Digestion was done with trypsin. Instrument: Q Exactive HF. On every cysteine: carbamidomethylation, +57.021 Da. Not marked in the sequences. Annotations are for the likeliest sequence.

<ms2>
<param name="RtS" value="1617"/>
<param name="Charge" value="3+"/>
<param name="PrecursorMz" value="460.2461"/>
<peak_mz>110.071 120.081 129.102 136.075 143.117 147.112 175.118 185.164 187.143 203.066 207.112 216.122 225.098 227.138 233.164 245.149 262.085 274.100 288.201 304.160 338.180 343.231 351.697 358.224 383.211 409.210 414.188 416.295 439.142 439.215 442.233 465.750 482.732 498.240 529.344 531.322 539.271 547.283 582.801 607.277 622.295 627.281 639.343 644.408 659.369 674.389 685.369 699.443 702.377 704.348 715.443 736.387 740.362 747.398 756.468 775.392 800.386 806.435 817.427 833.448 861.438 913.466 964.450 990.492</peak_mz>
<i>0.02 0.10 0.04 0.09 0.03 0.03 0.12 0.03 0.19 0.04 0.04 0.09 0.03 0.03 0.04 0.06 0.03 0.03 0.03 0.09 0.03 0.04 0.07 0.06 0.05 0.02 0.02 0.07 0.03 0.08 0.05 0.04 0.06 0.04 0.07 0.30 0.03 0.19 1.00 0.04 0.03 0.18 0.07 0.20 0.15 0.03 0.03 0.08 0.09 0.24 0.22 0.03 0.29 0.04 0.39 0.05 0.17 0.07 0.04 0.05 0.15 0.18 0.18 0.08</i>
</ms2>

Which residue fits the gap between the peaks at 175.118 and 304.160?
Gap 129.042: glutamate (E), residue mass 129.043.

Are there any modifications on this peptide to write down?
No, none to report.

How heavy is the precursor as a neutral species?
The expression (m/z − 1.00728) × 3 evaluates to 1377.716 Da.

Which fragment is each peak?
175.118 y1+ +R, 304.160 y2+ +E, 351.697 y5++ +RLE, 409.210 y6++ +D, 465.750 y7++ +L, 547.283 y8++ +Y, 582.801 y9++ +A, 639.343 y10++ +L, 833.448 b7+, 800.386 y6-NH3+, 913.466 y7-NH3+, 187.143 a2+, 136.075 imm(Y)

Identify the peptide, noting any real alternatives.
TLAYLDRLEER (0.99)

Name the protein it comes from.
Uncharacterized protein (PPAR00522_LOCUS22304, A0A7S0VQ68, Polytomella parva), residues 575 to 585; it is shared, with other genes numbering 1.

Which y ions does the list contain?
y1, y2, y5, y6, y7, y8, y9 and y10.

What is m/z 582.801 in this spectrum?
The identity of the m/z 582.801 peak is y9++: the last 9 residues (AYLDRLEER), charge 2+.